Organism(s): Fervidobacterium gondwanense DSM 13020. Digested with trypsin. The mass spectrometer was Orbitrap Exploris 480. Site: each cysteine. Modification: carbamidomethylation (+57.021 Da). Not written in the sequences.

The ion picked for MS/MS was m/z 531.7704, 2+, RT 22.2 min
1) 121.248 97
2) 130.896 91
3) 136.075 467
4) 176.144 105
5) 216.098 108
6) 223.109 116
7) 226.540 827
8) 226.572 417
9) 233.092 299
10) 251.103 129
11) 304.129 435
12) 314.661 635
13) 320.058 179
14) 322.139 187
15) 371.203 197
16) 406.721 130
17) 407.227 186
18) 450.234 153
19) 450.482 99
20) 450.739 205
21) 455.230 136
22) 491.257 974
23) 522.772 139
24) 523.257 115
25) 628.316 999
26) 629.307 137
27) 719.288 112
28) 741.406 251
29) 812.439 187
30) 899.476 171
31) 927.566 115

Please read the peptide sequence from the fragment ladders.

The precursor sits at m/z 531.7704 with charge 2+, so the neutral mass is 1061.526 Da.

y ladder (C-terminus first), start = water + proton (19.018):
y? 491.257: +472.239 = a stretch of undetermined residues
y? 628.316: +137.059 = H
y? 741.406: +113.090 = L/I
y? 812.439: +71.033 = A
y? 899.476: +87.037 = S
How far from the last y ion to MH+? 163.06 = Y

b series | from N-terminus | start H+ (1.007):
b2 251.103: +250.096 = maybe S + Y; order not shown
b3 322.139: +71.036 = A
b? 629.307: +307.168 = a stretch of undetermined residues
Remainder from the last b ion to MH+ minus water: 415.22 = a stretch of undetermined residues

Across the two ladders, b 629.307 to the complement of y 491.257: 57.02 = G

Sequence with mass gaps: YSALHG[415.22]. Read L as L or I.

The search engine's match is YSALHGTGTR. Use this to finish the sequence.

415.22 Da is TGTR, whose residues add up to 415.218.
Calculated mass 1061.525 Da; observed 1061.526 Da.

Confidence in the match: firm, 99%
What each peak is:
| m/z | ion |
|---|---|
| 491.257 | y5+ |
| 628.316 | y6+ |
| 314.661 | y6++ |
| 741.406 | y7+ |
| 371.203 | y7++ |
| 812.439 | y8+ |
| 406.721 | y8++ |
| 899.476 | y9+ |
| 450.234 | y9++ |
| 251.103 | b2+ |
| 322.139 | b3+ |
| 629.307 | b6+ |
| 233.092 | b2-H2O+ |
| 304.129 | b3-H2O+ |
| 223.109 | a2+ |
| 522.772 | precursor-H2O++ |
| 523.257 | precursor-NH3++ |
| 216.098 | internal GTG |
| 136.075 | imm. Y |